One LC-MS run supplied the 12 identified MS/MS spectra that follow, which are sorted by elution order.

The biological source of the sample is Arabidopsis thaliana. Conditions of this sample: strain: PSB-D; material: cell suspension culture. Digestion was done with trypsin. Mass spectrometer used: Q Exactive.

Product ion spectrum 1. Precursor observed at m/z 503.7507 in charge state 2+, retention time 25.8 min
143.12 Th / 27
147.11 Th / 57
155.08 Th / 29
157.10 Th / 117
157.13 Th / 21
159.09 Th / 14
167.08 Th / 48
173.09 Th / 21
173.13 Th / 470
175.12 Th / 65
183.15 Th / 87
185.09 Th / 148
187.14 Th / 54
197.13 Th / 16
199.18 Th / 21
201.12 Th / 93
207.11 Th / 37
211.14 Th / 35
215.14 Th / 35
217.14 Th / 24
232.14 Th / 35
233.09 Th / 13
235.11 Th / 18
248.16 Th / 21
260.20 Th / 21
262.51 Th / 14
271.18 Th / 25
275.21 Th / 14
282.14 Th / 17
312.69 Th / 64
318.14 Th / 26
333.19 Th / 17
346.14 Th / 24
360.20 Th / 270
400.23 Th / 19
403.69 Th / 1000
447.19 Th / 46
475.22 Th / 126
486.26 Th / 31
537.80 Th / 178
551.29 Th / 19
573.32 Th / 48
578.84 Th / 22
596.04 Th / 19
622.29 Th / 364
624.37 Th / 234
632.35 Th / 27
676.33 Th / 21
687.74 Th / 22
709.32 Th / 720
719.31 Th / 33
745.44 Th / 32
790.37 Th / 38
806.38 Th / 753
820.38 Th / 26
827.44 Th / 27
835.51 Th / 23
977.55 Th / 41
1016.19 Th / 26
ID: SLPSFDQGR
Posterior probability: 99%
Monoisotopic mass: 1005.4880 Da
Share of listed intensity explained: 75%
Interpreted peaks: 157.10 is int PS-28 | 167.08 is int PS-18 | 173.13 is a2 | 175.12 is y1 | 183.15 is int LP-28 | 185.09 is int PS | 201.12 is b2 | 207.11 is int SF-28 | 211.14 is int LP | 232.14 is y2 | 235.11 is int SF | 360.20 is y3 | 403.69 is y7^2+ | 447.19 is int PSFD | 475.22 is y4 | 622.29 is y5 | 709.32 is y6 | 806.38 is y7

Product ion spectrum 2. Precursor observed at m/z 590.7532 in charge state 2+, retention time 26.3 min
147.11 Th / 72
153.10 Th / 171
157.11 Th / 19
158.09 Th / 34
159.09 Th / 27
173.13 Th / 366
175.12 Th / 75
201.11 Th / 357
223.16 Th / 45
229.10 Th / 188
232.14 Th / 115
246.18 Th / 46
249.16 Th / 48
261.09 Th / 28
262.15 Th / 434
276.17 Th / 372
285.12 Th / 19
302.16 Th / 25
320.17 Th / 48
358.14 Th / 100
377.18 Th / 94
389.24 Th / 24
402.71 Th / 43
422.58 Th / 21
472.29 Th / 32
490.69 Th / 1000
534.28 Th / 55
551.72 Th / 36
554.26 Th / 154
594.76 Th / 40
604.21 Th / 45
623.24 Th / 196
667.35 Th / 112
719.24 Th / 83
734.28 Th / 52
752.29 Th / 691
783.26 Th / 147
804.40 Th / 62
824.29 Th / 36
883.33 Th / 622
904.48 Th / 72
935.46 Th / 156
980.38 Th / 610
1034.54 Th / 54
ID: SLPMEMDDSR
Posterior probability: 99%
Monoisotopic mass: 1179.4900 Da
Share of listed intensity explained: 66%
Interpreted peaks: 157.11 is y1-18 | 158.09 is y1-17 | 173.13 is a2 | 175.12 is y1 | 229.10 is int PM | 261.09 is int ME | 262.15 is y2 | 358.14 is int PME | 377.18 is y3 | 490.69 is y8^2+ | 604.21 is int PMEMD | 623.24 is y5 | 719.24 is int PMEMDD | 734.28 is y6-18 | 752.29 is y6 | 883.33 is y7 | 980.38 is y8

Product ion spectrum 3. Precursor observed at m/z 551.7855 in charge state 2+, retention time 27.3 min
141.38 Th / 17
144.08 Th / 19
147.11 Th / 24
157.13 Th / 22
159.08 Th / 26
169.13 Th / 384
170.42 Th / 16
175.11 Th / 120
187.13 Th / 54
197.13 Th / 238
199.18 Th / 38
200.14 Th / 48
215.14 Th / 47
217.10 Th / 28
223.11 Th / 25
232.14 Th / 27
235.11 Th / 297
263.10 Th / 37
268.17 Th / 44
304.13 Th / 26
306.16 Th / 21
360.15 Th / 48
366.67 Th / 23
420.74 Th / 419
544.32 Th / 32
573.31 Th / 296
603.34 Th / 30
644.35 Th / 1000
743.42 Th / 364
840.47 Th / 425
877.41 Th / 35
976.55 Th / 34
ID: DFPVAGNNIR
Posterior probability: 90%
Monoisotopic mass: 1101.5567 Da
Share of listed intensity explained: 83%
Interpreted peaks: 169.13 is int PV-28 | 197.13 is int PV | 235.11 is a2 | 263.10 is b2 | 268.17 is int PVA | 360.15 is b3 | 420.74 is y8^2+ | 573.31 is y5 | 644.35 is y6 | 743.42 is y7 | 840.47 is y8

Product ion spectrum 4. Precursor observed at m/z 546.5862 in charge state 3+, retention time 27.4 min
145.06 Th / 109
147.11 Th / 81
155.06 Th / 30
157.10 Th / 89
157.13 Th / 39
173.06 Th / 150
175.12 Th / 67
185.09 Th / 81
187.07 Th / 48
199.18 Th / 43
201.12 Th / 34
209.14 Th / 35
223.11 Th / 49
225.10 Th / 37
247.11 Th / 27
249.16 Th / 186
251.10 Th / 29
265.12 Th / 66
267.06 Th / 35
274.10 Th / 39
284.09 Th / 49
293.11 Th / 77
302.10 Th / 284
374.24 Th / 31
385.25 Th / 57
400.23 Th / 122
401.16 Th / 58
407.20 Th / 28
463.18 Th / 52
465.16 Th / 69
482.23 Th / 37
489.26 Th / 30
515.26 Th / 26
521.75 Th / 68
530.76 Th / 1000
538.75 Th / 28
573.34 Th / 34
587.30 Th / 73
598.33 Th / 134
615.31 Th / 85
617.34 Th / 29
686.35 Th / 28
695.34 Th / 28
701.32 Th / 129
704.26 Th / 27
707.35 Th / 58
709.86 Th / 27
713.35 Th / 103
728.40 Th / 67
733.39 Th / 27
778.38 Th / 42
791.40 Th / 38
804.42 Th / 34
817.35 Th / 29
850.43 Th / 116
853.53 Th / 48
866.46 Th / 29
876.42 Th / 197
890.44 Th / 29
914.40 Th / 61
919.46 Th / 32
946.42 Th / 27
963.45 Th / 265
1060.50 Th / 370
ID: DGEYIPSYDSHNIK
Posterior probability: 99%
Monoisotopic mass: 1636.7369 Da
Share of listed intensity explained: 67%
Interpreted peaks: 145.06 is a2 | 147.11 is y1 | 157.10 is int PS-28 | 173.06 is b2 | 185.09 is int PS | 187.07 is int GE | 223.11 is int SY-28 | 225.10 is int SH | 251.10 is int SY | 265.12 is int EY-28 | 274.10 is a3 | 284.09 is b3-18 | 293.11 is int EY | 302.10 is b3 | 374.24 is y3 | 463.18 is int PSYD | 465.16 is b4 | 482.23 is y8^2+ | 521.75 is y9-18^2+ | 530.76 is y9^2+ | 587.30 is y10^2+ | 598.33 is y5 | 695.34 is y6-18 | 713.35 is y6 | 876.42 is y7 | 946.42 is y8-17 | 963.45 is y8 | 1060.50 is y9

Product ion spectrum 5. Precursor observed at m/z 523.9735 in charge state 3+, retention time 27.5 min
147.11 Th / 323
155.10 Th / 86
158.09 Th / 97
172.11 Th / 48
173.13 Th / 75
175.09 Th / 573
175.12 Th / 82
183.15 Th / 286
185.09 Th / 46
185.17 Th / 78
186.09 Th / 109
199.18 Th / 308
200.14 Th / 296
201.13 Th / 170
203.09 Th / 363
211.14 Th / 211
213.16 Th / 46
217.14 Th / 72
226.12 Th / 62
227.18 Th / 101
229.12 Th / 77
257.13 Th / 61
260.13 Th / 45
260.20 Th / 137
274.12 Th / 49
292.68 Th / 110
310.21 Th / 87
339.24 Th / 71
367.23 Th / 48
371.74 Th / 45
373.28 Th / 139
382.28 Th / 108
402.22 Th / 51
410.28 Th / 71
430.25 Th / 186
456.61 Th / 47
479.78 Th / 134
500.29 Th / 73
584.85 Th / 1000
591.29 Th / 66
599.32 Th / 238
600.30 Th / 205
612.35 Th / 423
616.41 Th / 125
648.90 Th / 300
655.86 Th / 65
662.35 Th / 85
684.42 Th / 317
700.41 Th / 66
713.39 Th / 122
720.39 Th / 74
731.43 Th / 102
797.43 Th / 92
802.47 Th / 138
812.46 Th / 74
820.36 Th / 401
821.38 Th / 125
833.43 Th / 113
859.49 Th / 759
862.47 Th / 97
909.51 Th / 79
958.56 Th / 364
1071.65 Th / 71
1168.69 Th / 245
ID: AMAKPIVGADKDLLK
Posterior probability: 99%
Monoisotopic mass: 1568.8960 Da
Share of listed intensity explained: 75%
Interpreted peaks: 147.11 is y1 | 175.09 is a2 | 183.15 is int PI-28 | 185.17 is int IV-28 | 199.18 is int LL-28 | 200.14 is int AK | 201.13 is int DL-28 | 203.09 is b2 | 211.14 is int PI | 213.16 is int IV | 227.18 is int LL | 229.12 is int DL | 260.20 is y2 | 274.12 is b3 | 310.21 is int PIV | 339.24 is int KPI | 367.23 is int PIVG | 373.28 is y3 | 402.22 is b4 | 410.28 is int AKPI | 430.25 is y8^2+ | 479.78 is y9^2+ | 500.29 is y14^3+ | 584.85 is y11^2+ | 599.32 is b12^2+ | 612.35 is b6 | 616.41 is y5 | 648.90 is y12^2+ | 655.86 is b13^2+ | 684.42 is y13^2+ | 731.43 is y6 | 802.47 is y7 | 859.49 is y8 | 958.56 is y9 | 1071.65 is y10 | 1168.69 is y11

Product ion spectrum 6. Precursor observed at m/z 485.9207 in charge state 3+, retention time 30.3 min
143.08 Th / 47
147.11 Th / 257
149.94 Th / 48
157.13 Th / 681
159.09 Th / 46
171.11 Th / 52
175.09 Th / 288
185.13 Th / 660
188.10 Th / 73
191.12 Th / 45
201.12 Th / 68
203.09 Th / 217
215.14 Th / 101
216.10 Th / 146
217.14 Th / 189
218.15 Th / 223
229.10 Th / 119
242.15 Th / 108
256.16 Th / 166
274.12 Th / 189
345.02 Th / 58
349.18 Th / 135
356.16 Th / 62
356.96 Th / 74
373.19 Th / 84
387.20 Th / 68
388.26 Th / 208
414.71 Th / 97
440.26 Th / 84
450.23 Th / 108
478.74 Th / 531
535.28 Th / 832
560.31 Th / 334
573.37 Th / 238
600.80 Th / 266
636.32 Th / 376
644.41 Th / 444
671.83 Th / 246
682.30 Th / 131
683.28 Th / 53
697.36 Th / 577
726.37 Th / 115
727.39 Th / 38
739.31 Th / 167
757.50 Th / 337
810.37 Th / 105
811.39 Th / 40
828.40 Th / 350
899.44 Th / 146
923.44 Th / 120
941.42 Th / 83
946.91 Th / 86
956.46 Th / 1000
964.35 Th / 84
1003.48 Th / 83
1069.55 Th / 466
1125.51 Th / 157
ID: LAAMLGAMHGDGIAK
Posterior probability: 99%
Monoisotopic mass: 1454.7374 Da
Share of listed intensity explained: 72%
Interpreted peaks: 143.08 is int AA | 147.11 is y1 | 157.13 is a2 | 171.11 is int LG | 185.13 is b2 | 201.12 is y2-17 | 203.09 is int AM | 218.15 is y2 | 242.15 is int LGA | 256.16 is b3 | 274.12 is int AAM | 349.18 is y7^2+ | 373.19 is int AMLG | 387.20 is b4 | 388.26 is y4 | 414.71 is y8^2+ | 450.23 is y9^2+ | 478.74 is y10^2+ | 535.28 is y11^2+ | 560.31 is y6 | 600.80 is y12^2+ | 636.32 is y13^2+ | 671.83 is y14^2+ | 697.36 is y7 | 811.39 is y8-17 | 828.40 is y8 | 899.44 is y9 | 956.46 is y10 | 1069.55 is y11 | 1125.51 is b12

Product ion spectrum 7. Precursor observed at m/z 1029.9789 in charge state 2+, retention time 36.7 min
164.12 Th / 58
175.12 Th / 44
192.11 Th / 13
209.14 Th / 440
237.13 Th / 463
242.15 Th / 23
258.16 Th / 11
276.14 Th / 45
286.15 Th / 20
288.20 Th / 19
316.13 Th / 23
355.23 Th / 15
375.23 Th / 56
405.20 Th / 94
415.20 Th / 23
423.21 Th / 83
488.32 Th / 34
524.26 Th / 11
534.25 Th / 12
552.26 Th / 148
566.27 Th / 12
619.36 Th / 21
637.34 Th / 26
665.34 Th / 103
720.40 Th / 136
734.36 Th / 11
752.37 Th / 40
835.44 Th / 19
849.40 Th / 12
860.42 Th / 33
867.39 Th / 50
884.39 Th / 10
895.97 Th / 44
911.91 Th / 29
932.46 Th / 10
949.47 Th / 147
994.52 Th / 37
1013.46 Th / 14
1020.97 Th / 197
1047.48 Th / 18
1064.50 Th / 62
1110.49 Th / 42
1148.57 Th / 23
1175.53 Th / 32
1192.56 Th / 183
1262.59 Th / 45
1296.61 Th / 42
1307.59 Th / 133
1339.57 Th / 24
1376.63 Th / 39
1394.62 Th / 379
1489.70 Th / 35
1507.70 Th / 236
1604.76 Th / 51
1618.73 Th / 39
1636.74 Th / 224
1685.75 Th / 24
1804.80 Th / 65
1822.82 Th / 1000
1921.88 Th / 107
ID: HVWELSDQDNDTMLSLR
Posterior probability: 99%
Monoisotopic mass: 2057.9477 Da
Share of listed intensity explained: 89%
Interpreted peaks: 175.12 is y1 | 209.14 is a2 | 237.13 is b2 | 258.16 is int VW-28 | 286.15 is int VW | 288.20 is y2 | 316.13 is int WE | 375.23 is y3 | 405.20 is b3-18 | 415.20 is int VWE | 423.21 is b3 | 488.32 is y4 | 534.25 is b4-18 | 552.26 is b4 | 619.36 is y5 | 637.34 is a5 | 665.34 is b5 | 720.40 is y6 | 734.36 is b6-18 | 752.37 is b6 | 849.40 is b7-18 | 867.39 is b7 | 911.91 is y15^2+ | 949.47 is y8 | 1020.97 is precursor-18^2+ | 1047.48 is y9-17 | 1064.50 is y9 | 1110.49 is b9 | 1175.53 is y10-17 | 1192.56 is y10 | 1307.59 is y11 | 1394.62 is y12 | 1489.70 is y13-18 | 1507.70 is y13 | 1618.73 is y14-18 | 1636.74 is y14 | 1804.80 is y15-18 | 1822.82 is y15 | 1921.88 is y16

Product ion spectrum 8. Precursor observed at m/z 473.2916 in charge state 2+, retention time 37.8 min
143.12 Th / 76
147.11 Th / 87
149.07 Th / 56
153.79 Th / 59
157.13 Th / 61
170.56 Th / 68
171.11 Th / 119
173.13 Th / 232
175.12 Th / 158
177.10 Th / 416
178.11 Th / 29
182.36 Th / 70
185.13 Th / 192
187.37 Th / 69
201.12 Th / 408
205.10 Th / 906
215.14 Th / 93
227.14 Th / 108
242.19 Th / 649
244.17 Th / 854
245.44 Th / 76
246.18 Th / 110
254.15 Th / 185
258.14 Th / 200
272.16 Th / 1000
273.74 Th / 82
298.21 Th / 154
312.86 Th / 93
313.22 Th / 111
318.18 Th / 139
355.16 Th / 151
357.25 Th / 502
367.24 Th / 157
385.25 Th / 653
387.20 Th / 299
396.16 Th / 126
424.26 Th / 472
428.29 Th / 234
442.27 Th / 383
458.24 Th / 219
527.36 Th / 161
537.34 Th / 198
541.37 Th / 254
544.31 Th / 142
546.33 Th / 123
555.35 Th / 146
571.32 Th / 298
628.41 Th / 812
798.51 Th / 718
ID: FGLSLALKP
Posterior probability: 99%
Monoisotopic mass: 944.5695 Da
Share of listed intensity explained: 74%
Interpreted peaks: 143.12 is int GL-28 | 157.13 is int LA-28 | 171.11 is int GL | 173.13 is int LS-28 | 177.10 is a2 | 185.13 is int LA | 201.12 is int LS | 205.10 is b2 | 227.14 is y2-17 | 242.19 is int LK | 244.17 is y2 | 254.15 is int SLA-18 | 258.14 is int GLS | 272.16 is int SLA | 298.21 is int LAL | 313.22 is int ALK | 318.18 is b3 | 357.25 is y3 | 385.25 is int LSLA | 387.20 is b4-18 | 428.29 is y4 | 541.37 is y5 | 571.32 is b6-18 | 628.41 is y6 | 798.51 is y8

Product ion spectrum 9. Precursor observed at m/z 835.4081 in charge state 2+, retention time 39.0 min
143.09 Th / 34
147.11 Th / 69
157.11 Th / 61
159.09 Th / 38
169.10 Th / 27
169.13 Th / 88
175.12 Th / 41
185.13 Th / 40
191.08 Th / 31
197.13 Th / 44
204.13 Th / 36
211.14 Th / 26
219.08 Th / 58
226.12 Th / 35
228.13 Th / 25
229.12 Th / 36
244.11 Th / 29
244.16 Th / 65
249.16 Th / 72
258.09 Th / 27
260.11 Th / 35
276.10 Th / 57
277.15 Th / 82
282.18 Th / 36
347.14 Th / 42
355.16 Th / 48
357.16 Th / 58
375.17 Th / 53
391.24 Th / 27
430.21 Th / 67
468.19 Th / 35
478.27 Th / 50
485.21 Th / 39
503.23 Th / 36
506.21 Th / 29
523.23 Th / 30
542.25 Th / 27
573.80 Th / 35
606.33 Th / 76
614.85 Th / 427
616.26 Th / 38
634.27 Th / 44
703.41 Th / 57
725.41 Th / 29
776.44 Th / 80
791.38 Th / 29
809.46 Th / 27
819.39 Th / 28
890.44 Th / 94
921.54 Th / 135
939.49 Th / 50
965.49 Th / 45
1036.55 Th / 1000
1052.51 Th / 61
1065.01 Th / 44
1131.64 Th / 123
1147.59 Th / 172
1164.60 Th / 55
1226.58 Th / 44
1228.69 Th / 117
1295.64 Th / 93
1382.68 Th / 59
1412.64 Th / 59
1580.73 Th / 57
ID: VGMSMQPYGIQSMLK
Posterior probability: 99%
Monoisotopic mass: 1668.8038 Da
Share of listed intensity explained: 48%
Interpreted peaks: 147.11 is y1 | 191.08 is int MS-28 | 219.08 is int MS | 226.12 is int QP | 258.09 is int GMS-18 | 260.11 is int MQ | 276.10 is int GMS | 347.14 is int SMQ | 357.16 is b4-18 | 375.17 is b4 | 391.24 is y3 | 478.27 is y4 | 506.21 is b5 | 573.80 is y10-18^2+ | 606.33 is y5 | 616.26 is b6-18 | 634.27 is b6 | 776.44 is y7 | 939.49 is y8 | 1036.55 is y9 | 1147.59 is y10-17 | 1164.60 is y10 | 1295.64 is y11 | 1382.68 is y12

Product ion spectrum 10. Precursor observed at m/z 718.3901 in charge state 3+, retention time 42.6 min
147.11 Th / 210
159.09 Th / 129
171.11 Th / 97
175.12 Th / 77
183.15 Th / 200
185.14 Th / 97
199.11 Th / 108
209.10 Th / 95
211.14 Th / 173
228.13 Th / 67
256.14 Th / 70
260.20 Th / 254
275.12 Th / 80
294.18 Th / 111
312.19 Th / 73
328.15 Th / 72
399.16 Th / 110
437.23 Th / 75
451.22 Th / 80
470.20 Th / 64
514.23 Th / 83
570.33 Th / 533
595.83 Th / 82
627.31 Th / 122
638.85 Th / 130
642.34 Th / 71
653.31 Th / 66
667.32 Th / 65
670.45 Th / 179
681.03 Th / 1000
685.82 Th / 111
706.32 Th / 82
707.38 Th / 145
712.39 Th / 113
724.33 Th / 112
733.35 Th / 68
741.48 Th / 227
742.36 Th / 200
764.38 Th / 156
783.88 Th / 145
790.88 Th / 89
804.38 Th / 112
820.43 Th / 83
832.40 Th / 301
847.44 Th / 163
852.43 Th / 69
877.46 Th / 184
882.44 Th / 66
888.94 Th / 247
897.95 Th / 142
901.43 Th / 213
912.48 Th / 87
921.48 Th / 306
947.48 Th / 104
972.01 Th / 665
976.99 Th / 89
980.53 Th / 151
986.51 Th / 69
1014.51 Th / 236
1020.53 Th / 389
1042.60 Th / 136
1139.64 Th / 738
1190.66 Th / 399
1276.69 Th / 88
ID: LPTEWIHHPWDAPLTVLK
Posterior probability: 99%
Monoisotopic mass: 2152.1469 Da
Share of listed intensity explained: 63%
Interpreted peaks: 147.11 is y1 | 159.09 is W immonium | 171.11 is int PT-28 | 183.15 is a2 | 199.11 is int PT | 211.14 is b2 | 260.20 is y2 | 275.12 is int HH | 294.18 is b3-18 | 312.19 is b3 | 328.15 is int PTE | 399.16 is int PWD | 437.23 is int WIH | 470.20 is int PWDA | 514.23 is int PTEW | 570.33 is y10^2+ | 627.31 is b5 | 638.85 is y11^2+ | 670.45 is y6 | 707.38 is y12^2+ | 712.39 is precursor-18^3+ | 733.35 is b12-18^2+ | 741.48 is y7 | 742.36 is b12^2+ | 790.88 is b13^2+ | 877.46 is b7 | 888.94 is b15-18^2+ | 897.95 is b15^2+ | 912.48 is y15-18^2+ | 921.48 is y15^2+ | 947.48 is b16^2+ | 972.01 is y16^2+ | 1014.51 is b8 | 1020.53 is y17^2+ | 1042.60 is y9 | 1139.64 is y10 | 1276.69 is y11

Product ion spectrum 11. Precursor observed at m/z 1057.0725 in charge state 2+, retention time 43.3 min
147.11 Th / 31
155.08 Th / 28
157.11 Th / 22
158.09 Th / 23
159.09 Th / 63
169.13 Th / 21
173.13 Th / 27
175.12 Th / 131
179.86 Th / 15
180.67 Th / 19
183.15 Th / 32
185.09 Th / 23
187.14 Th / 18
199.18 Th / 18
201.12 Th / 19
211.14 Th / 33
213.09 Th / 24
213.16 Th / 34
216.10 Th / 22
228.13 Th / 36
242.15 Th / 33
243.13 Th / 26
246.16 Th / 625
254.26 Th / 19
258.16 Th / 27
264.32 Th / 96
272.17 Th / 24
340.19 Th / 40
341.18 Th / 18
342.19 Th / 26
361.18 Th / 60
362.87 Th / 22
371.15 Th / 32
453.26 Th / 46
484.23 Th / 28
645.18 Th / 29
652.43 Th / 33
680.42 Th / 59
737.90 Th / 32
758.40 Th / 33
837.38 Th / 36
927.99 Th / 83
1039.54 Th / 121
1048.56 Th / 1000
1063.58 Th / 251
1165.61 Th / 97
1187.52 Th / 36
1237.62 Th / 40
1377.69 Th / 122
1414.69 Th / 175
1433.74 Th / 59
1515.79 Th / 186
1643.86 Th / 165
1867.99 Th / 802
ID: RGQKPLPGTDIISLFEDAR
Posterior probability: 90%
Monoisotopic mass: 2112.1328 Da
Share of listed intensity explained: 67%
Interpreted peaks: 155.08 is int PG | 157.11 is y1-18 | 158.09 is y1-17 | 173.13 is int IS-28 | 175.12 is y1 | 183.15 is int PL-28 | 201.12 is int IS | 211.14 is int PL | 246.16 is y2 | 342.19 is b3 | 361.18 is y3 | 371.15 is int PGTD | 453.26 is b4-17 | 680.42 is b6 | 1048.56 is precursor-17^2+ | 1063.58 is y9 | 1433.74 is y13 | 1643.86 is y15 | 1867.99 is b17

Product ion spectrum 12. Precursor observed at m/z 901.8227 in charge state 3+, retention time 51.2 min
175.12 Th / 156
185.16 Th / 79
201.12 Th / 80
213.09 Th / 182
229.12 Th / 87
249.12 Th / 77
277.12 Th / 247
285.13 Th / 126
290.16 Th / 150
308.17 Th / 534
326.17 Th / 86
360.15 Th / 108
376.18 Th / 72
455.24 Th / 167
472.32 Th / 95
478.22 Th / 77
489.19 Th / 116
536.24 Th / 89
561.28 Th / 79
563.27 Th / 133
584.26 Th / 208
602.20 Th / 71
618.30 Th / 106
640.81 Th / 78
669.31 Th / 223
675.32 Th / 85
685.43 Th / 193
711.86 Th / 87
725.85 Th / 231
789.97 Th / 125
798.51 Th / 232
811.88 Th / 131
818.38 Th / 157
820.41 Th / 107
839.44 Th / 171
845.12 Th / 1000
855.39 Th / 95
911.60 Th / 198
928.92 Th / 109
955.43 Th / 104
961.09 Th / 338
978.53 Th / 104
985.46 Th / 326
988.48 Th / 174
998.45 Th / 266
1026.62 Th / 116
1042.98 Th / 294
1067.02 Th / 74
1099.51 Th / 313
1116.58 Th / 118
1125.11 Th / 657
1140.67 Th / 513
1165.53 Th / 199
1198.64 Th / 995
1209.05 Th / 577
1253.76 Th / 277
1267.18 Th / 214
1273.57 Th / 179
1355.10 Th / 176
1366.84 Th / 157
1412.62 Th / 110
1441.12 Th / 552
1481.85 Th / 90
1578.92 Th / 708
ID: AVHFYLQEHPDIINDLLNVLALR
Posterior probability: 99%
Monoisotopic mass: 2702.4544 Da
Share of listed intensity explained: 60%
Interpreted peaks: 175.12 is y1 | 201.12 is int DI-28 | 213.09 is int PD | 229.12 is int DI | 285.13 is int HF | 290.16 is b3-18 | 308.17 is b3 | 326.17 is int PDI | 455.24 is b4 | 472.32 is y4 | 561.28 is int HFYL | 563.27 is b9^2+ | 618.30 is b5 | 669.31 is b11^2+ | 685.43 is y6 | 725.85 is b12^2+ | 789.97 is y14^2+ | 798.51 is y7 | 845.12 is y21^3+ | 911.60 is y8 | 978.53 is y17-17^2+ | 988.48 is b8 | 1026.62 is y9 | 1067.02 is b18^2+ | 1116.58 is b19^2+ | 1125.11 is y19^2+ | 1140.67 is y10 | 1198.64 is y20^2+ | 1253.76 is y11 | 1267.18 is y21^2+ | 1366.84 is y12 | 1481.85 is y13 | 1578.92 is y14